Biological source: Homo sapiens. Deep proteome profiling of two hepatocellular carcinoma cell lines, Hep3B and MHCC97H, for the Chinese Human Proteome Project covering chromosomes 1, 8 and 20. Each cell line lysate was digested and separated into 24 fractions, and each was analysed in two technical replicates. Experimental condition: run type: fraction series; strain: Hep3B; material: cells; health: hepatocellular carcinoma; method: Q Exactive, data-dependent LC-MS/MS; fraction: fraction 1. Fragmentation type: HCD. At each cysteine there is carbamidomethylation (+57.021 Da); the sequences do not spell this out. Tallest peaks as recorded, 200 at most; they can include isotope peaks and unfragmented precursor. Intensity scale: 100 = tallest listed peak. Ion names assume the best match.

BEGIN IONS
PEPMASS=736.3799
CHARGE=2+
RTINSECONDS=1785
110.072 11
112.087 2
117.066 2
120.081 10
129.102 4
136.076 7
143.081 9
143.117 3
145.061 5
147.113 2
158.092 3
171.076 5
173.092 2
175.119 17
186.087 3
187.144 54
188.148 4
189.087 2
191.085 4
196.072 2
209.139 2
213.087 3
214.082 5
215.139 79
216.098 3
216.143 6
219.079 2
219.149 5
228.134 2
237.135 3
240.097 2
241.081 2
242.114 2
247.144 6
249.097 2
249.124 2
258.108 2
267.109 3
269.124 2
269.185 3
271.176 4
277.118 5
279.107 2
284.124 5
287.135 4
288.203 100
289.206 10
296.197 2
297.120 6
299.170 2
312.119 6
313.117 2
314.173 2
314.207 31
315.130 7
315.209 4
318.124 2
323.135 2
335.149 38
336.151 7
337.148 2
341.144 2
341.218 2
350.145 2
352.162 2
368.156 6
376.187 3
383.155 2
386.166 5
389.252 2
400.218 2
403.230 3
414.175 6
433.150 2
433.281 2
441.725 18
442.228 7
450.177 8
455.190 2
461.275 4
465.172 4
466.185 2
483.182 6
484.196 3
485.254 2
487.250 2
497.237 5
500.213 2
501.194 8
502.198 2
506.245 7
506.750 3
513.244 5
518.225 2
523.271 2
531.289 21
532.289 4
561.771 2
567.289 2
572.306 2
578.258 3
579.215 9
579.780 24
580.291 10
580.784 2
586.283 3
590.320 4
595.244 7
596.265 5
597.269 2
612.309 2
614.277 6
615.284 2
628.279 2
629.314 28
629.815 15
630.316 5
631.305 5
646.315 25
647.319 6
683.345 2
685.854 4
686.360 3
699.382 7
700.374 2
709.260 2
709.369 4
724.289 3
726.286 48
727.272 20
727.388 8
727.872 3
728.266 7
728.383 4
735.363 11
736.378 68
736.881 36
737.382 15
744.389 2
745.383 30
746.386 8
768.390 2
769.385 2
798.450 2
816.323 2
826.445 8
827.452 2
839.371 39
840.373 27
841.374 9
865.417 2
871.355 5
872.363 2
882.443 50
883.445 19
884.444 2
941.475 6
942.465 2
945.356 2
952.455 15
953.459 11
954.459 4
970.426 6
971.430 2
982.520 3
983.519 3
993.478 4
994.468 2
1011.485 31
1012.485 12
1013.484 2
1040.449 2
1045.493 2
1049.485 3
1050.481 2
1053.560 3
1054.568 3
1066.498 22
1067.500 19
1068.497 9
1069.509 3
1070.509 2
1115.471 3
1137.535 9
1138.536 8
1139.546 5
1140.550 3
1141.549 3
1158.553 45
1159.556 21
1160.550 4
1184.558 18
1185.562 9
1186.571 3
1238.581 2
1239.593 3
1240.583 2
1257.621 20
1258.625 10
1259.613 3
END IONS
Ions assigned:
175.119 y1+ +R
288.203 y2+ +L
403.230 y3+ +D
531.289 y4+ +Q
646.315 y5+ +D
745.383 y6+ +V
882.443 y7+ +H
441.725 y7++
1011.485 y8+ +E
506.245 y8++
1158.553 y9+ +F
579.780 y9++
1257.621 y10+ +V
629.314 y10++
685.854 y11++ +L
215.139 b2+ +TL
314.207 b3+ +V
461.275 b4+ +F
590.320 b5+ +E
826.445 b7+ +HV
941.475 b8+ +D
1184.558 b10+ +QD
158.092 y1-NH3+
271.176 y2-NH3+
865.417 y7-NH3+
993.478 y8-H2O+
994.468 y8-NH3+
497.237 y8-H2O++
296.197 b3-H2O+
572.306 b5-H2O+
709.369 b6-H2O+
187.144 a2+
433.281 a4+
798.450 a7+
727.872 precursor-NH3++
736.378 precursor++
209.139 internal-HV-CO
219.149 internal-VF-CO
237.135 internal-HV
247.144 internal-VF
249.097 internal-EH-H2O
249.124 internal-FE-CO
267.109 internal-EH
277.118 internal-FE
352.162 internal-HVD
376.187 internal-VFE
414.175 internal-FEH
513.244 internal-VFEH
110.072 Imm-H
112.087 Imm-R-NH3
120.081 Imm-F
188.148 a2+ M+1
216.143 b2+ M+1
289.206 y2+ M+1
315.209 b3+ M+1
442.228 y7++ M+1
506.750 y8++ M+1
532.289 y4+ M+1
629.815 y10++ M+1
630.316 y10++ M+2
647.319 y5+ M+1
686.360 y11++ M+1
736.881 precursor++ M+1
737.382 precursor++ M+2
746.386 y6+ M+1
827.452 b7+ M+1
883.445 y7+ M+1
884.444 y7+ M+2
1012.485 y8+ M+1
1013.484 y8+ M+2
1159.556 y9+ M+1
1160.550 y9+ M+2
1185.562 b10+ M+1
1186.571 b10+ M+2
1258.625 y10+ M+1
Interpretation: TLVFEHVDQDLR
How sure: confident, 99%
Lower-ranked matches: none
Modified residues: none | Elemental formula: C65H102N18O21 | Monoisotopic mass: 1470.7467 Da | Precursor mass error: -1.0 ppm | Share of listed intensity explained: 61% | Bond coverage: 11 of 11 | Protein: Cyclin-dependent kinase 4 (CDK4, P11802) | Protein positions: 90-101 | Order taken from the database: none
Probable co-eluting peptide: GSSTANLIFEDCR, charge 2, m/z 735.34; its peaks: b2+ 145.061, y2+ 335.149, y3+ 450.177, y4+ 579.215, b7+ 631.305, y5+ 726.286, b8+ 744.389, y6+ 839.371, y7+ 952.455, y8+ 1066.498, y9+ 1137.535, y10+ 1238.581